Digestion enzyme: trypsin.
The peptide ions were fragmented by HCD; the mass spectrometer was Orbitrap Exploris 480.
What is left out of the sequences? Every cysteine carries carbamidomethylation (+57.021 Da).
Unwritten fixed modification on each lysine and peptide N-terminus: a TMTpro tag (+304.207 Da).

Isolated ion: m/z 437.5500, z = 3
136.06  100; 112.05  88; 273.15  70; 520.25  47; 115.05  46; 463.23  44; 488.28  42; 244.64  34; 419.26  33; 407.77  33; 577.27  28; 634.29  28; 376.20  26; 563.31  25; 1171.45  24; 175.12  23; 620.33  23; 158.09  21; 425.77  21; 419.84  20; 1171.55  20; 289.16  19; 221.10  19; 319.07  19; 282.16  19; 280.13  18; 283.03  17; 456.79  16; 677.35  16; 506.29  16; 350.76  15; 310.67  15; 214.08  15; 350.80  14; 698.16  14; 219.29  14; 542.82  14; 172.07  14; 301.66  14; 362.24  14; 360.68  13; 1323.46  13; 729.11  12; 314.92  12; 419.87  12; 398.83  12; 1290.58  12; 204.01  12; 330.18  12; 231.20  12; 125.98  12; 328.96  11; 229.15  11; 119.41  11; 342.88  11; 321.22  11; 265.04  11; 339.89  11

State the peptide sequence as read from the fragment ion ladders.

The precursor has m/z 437.5500 and charge 3+, which gives a neutral mass of 1309.628 Da.

From a start of water plus a proton (19.018), the y ions read from the C-terminal end:
y1 175.12: +156.10 = R
y 289.16: +114.04 = maybe N, or G + G
y 376.20: +87.04 = S
y 463.23: +87.03 = S
y 520.25: +57.02 = G
y 577.27: +57.02 = G
y 634.29: +57.02 = G
Gap between the last y ion and the whole peptide (MH+): 676.35 = an unresolved gap

b ladder, read from the N-terminal end, beginning with a proton (1.007):
b1 362.24: +361.23 = G with the terminal +304.21
b2 419.26: +57.02 = G
b3 506.29: +87.03 = S
b4 563.31: +57.02 = G
b5 620.33: +57.02 = G
b6 677.35: +57.02 = G

Sequence with mass gaps: GGSGGGGGGSS<gap 114.04>R.

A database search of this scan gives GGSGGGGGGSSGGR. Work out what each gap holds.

GG accounts for the 114.04 gap (calc. 114.043).
Whole peptide: calculated 1309.630 Da, measured 1309.628.

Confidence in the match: 0.99
Peaks accounted for:
- 158.09: y1-NH3
- 172.07: internal-GGG
- 175.12: y1
- 280.13: y7-H2O++
- 289.16: y3
- 362.24: b1
- 376.20: y4
- 419.26: b2
- 463.23: y5
- 488.28: b3-H2O
- 506.29: b3
- 520.25: y6
- 563.31: b4
- 577.27: y7
- 620.33: b5
- 634.29: y8
- 677.35: b6